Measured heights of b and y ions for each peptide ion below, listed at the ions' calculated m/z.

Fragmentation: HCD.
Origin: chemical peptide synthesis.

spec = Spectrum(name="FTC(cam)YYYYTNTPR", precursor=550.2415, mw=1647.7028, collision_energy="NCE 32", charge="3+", peaks=[(175.119, 100, "y1"), (249.123, 49, "b2"), (272.172, 37, "y2"), (373.219, 29, "y3"), (409.154, 42, "b3"), (487.262, 42, "y4"), (572.217, 45, "b4"), (588.310, 99, "y5"), (735.281, 46, "b5"), (751.373, 57, "y6"), (898.344, 27, "b6"), (914.437, 12, "y7")])

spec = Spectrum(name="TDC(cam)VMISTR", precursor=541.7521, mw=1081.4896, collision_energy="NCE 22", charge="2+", peaks=[(175.119, 4, "y1"), (217.082, 33, "b2"), (276.167, 6, "y2"), (363.199, 44, "y3"), (377.113, 33, "b3"), (433.715, 63, "y7^2"), (476.181, 22, "b4"), (476.283, 39, "y4"), (491.228, 7, "y8^2"), (607.221, 14, "b5"), (607.323, 100, "y5"), (706.392, 46, "y6"), (720.305, 10, "b6"), (807.338, 1, "b7"), (866.422, 50, "y7"), (908.385, 1, "b8"), (981.449, 4, "y8")])

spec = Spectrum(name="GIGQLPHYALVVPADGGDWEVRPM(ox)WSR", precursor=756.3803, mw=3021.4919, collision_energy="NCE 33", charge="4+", peaks=[(171.113, 16, "b2"), (175.119, 32, "y1"), (228.134, 7, "b3"), (356.193, 5, "b4"), (448.230, 5, "y3"), (474.248, 9, "y7^2"), (525.790, 5, "b10^2"), (575.324, 6, "b11^2"), (592.270, 38, "y15^3"), (625.293, 7, "y16^3"), (631.809, 27, "y9^2"), (689.322, 7, "y10^2"), (692.318, 6, "y5"), (703.389, 9, "b7"), (717.833, 5, "y11^2"), (746.344, 56, "y12^2"), (803.857, 55, "y13^2"), (839.376, 41, "y14^2"), (848.420, 8, "y6"), (866.452, 17, "b8"), (887.902, 100, "y15^2"), (937.489, 38, "b9"), (947.488, 6, "y7"), (1038.513, 5, "b20^2"), (1050.573, 52, "b10"), (1079.031, 5, "y19^2"), (1149.641, 49, "b11"), (1160.563, 6, "y20^2"), (1248.710, 24, "b12")])

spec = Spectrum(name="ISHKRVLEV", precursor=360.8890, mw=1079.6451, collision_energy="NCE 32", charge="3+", peaks=[(118.086, 100, "y1"), (201.123, 18, "b2"), (247.129, 4, "y2"), (311.693, 27, "b5^2"), (338.182, 20, "b3"), (361.227, 99, "b6^2"), (417.769, 20, "b7^2"), (440.772, 40, "y7^2"), (482.290, 15, "b8^2"), (484.288, 27, "y8^2"), (615.382, 21, "y5"), (622.378, 10, "b5"), (721.447, 42, "b6"), (743.477, 82, "y6")])

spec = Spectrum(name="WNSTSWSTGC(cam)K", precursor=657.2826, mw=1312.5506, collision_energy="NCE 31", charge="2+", peaks=[(147.113, 20, "y1"), (301.130, 34, "b2"), (307.143, 23, "y2"), (364.165, 38, "y3"), (465.213, 40, "y4"), (489.209, 9, "b4"), (552.245, 89, "y5"), (738.324, 42, "y6"), (825.356, 52, "y7"), (926.404, 39, "y8"), (1013.436, 100, "y9"), (1127.479, 46, "y10")])

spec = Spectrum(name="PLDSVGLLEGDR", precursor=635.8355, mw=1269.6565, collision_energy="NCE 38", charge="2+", peaks=[(175.119, 58, "y1"), (211.144, 39, "b2"), (290.146, 3, "y2"), (326.171, 61, "b3"), (347.167, 43, "y3"), (380.203, 1, "y7^2"), (413.203, 24, "b4"), (476.210, 15, "y4"), (512.271, 1, "b5"), (569.293, 2, "b6"), (589.294, 23, "y5"), (682.377, 1, "b7"), (702.378, 14, "y6"), (759.400, 100, "y7"), (858.468, 24, "y8"), (945.500, 63, "y9"), (1060.527, 73, "y10"), (1173.611, 29, "y11")])

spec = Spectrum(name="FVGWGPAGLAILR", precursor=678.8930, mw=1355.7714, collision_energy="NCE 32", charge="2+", peaks=[(175.119, 10, "y1"), (247.144, 29, "b2"), (288.203, 4, "y2"), (304.166, 23, "b3"), (401.287, 4, "y3"), (405.763, 19, "y8^2"), (434.274, 12, "y9^2"), (472.324, 9, "y4"), (490.245, 4, "b4"), (527.314, 3, "y10^2"), (547.266, 8, "b5"), (555.825, 2, "y11^2"), (585.408, 4, "y5"), (605.359, 3, "y12^2"), (642.430, 17, "y6"), (713.467, 8, "y7"), (810.520, 53, "y8"), (867.541, 100, "y9"), (885.462, 2, "b9"), (1053.620, 9, "y10"), (1110.642, 48, "y11"), (1209.710, 1, "y12")])

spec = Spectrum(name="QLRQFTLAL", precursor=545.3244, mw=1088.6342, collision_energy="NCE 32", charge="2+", peaks=[(132.102, 63, "y1"), (203.139, 78, "y2"), (242.150, 3, "b2"), (263.658, 1, "b4^2"), (316.223, 4, "y3"), (337.193, 9, "b5^2"), (387.716, 38, "b6^2"), (398.251, 11, "b3"), (444.259, 9, "b7^2"), (479.777, 4, "b8^2"), (526.310, 10, "b4"), (673.378, 24, "b5"), (774.426, 100, "b6"), (848.499, 9, "y7"), (887.510, 79, "b7"), (958.547, 36, "b8"), (961.583, 2, "y8")])